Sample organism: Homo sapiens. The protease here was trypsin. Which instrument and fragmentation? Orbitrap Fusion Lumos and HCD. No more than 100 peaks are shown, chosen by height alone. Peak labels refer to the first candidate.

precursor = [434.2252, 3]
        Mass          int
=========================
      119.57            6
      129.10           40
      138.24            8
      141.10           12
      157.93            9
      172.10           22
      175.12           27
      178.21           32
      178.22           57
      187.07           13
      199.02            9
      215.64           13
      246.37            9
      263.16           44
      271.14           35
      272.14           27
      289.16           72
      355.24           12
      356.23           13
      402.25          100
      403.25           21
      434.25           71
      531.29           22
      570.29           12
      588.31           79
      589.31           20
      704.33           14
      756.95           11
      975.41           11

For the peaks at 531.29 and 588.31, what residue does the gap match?
The gap amounts to 57.02; the matching residue is glycine (G) at residue mass 57.02.

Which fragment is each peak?
175.12 → y1 +R
289.16 → y2 +N
402.25 → y3 +I
531.29 → y4 +E
588.31 → y5 +G
356.23 → b2 +LK[GG]
272.14 → y2-NH3
570.29 → y5-H2O
187.07 → internal GE
403.25 → y3 isotope
589.31 → y5 isotope

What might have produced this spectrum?
LK[GG]NQDGEINR (99%)